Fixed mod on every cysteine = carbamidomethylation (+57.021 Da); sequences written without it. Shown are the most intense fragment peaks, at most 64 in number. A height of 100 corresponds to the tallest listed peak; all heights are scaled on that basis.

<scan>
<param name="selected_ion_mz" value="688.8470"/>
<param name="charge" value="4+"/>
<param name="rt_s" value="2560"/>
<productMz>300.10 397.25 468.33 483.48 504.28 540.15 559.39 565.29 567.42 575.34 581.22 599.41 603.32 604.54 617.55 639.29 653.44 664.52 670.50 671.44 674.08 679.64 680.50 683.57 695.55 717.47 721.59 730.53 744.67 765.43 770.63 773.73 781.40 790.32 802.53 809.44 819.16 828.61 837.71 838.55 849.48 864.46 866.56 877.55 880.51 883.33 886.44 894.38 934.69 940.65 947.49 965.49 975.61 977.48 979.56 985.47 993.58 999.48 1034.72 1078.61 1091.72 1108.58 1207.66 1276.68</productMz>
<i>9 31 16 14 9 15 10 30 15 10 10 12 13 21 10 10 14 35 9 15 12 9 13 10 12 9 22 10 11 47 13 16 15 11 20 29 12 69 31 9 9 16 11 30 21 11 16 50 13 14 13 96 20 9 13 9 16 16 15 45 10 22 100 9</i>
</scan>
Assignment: VDLAPHGFQLEPALDALAETVSDDTK
ID confidence: probable
PTMs: none; Elemental formula: C121H190N30O43; Calculated mass: 2751.3603 Da; Mass error: -0.5 ppm; Intensity explained: 42%; Bonds covered: 5 of 25; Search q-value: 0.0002; Residues whose order the peaks leave open: V1-E11, P12-D15, A16-E19, S22-K26
Peak annotations: a5 at 468.33, b9 2+ or y9 2+ at 483.48, y5 at 565.29, y11 2+ at 575.34, b11 2+ at 604.54, y6 at 664.52, y7 at 765.43, y15 2+ at 773.73, b15 2+ at 802.53, a8 or y23 3+ at 809.44, y16 2+ or b16 2+ at 837.71, b9-H2O or y9-H2O at 947.49, y9 or b9 at 965.49, y10 or b10 at 1078.61, b11 at 1207.66, a12 at 1276.68

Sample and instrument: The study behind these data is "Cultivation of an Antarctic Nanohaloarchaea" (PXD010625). Sample conditions: run type: fraction series; organism: Candidatus Nanohaloarchaeum antarcticus with Halorubrum lacusprofundi (enrichment co-culture); material: cells (whole cell protein extract); extract: SDS-PAGE gel slice, in-gel trypsin digest; fraction: gel slice 52-95 kDa. The digestion used trypsin. Instrument | Orbitrap Fusion Lumos. Fragment m/z values are accurate only to about 0.5.